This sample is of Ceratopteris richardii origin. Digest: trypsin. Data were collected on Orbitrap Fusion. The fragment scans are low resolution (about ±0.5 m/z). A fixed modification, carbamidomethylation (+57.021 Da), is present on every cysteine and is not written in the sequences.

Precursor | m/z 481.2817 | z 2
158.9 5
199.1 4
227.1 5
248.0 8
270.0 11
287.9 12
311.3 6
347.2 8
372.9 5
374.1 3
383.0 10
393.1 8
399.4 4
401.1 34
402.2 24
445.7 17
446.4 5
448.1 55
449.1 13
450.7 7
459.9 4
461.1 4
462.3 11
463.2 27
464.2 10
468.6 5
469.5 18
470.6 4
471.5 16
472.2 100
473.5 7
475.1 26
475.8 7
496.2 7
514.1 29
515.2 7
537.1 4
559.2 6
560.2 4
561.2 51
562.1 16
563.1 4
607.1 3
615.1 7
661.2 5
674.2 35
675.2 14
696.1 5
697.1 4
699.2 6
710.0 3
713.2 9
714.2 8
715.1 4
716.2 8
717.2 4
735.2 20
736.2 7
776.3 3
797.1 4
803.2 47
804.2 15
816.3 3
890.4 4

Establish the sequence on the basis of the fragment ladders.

Precursor m/z = 481.2817, charge = 2+, neutral mass = 960.549 Da.

From the C-terminus, the y series, with water plus one proton (19.018) as its origin:
y2 248.0: +229.0 = a gap (could be D + N, or K/Q + T, in either order)
y3 347.2: +99.2 = V
y4 448.1: +100.9 = T
y5 561.2: +113.1 = L/I
y6 674.2: +113.0 = L/I
y7 803.2: +129.0 = E
y8 890.4: +87.2 = S
What is left from the last y ion to MH+: 71.2 = A

b series from the N-terminal end, starting value H+ (1.007):
b2 158.9: +157.9 = a gap (could be A + S, or G + T, in either order)
b3 287.9: +129.0 = E
b4 401.1: +113.2 = L/I
b5 514.1: +113.0 = L/I
b6 615.1: +101.0 = T
From the final b ion to the full peptide (MH+, water subtracted): 328.4 = residues left unassigned

That gives ASELLTV<229.0>; these steps do not settle the rest. L is written for L/I.

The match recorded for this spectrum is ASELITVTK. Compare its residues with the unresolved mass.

The gap of 229.0 is TK, calculated 229.143.
Its calculated mass is 960.549 Da, and the precursor gives 960.549.

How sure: very high
Fragment matches:
| m/z | ion |
|---|---|
| 158.9 | b2 |
| 248.0 | y2 |
| 270.0 | b3-H2O |
| 287.9 | b3 |
| 347.2 | y3 |
| 383.0 | b4-H2O |
| 401.1 | b4 |
| 445.7 | y8^2 |
| 448.1 | y4 |
| 449.1 | y4 iso1 |
| 472.2 | precursor-H2O^2 |
| 496.2 | b5-H2O |
| 514.1 | b5 |
| 515.2 | b5 iso1 |
| 561.2 | y5 |
| 562.1 | y5 iso1 |
| 615.1 | b6 |
| 674.2 | y6 |
| 675.2 | y6 iso1 |
| 803.2 | y7 |
| 804.2 | y7 iso1 |
| 890.4 | y8 |